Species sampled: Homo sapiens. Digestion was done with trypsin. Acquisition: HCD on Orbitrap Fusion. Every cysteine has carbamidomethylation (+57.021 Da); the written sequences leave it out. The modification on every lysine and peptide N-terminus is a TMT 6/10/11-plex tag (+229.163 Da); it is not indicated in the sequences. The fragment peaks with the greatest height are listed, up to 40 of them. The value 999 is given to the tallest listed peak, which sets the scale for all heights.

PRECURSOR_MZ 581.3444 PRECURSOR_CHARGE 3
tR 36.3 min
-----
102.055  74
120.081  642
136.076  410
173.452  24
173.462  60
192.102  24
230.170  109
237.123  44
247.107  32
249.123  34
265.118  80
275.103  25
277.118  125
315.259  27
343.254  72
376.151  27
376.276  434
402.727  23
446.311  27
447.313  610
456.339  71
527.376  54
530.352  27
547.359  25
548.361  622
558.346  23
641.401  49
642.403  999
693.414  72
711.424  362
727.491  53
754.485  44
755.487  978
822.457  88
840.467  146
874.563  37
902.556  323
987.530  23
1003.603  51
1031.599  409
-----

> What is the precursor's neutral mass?
1741.011 Da, where the mass equals 3 times (m/z − 1.00728).

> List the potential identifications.
IIADIFEYTAK
Match confidence: confident, 99%

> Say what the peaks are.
{"imm(E)": 102.055, "imm(F)": 120.081, "imm(Y)": 136.076, "whole tag": 230.170, "int(YT-CO)": 237.123, "int(YT-H2O)": 247.107, "int(FE-CO)": 249.123, "int(YT)": 265.118, "int(FE)": 277.118, "a1+": 315.259, "b1+": 343.254, "y1+": 376.276, "y2+": 447.313, "b2+": 456.339, "b3+": 527.376, "y3-H2O+": 530.352, "y3+": 548.361, "b4+": 642.403, "y4-H2O+": 693.414, "y4+": 711.424, "a5+": 727.491, "b5+": 755.487, "y5-H2O+": 822.457, "y5+": 840.467, "a6+": 874.563, "b6+": 902.556, "y6+": 987.530, "a7+": 1003.603, "b7+": 1031.599}

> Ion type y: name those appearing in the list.
y1, y2, y3, y4, y5 and y6.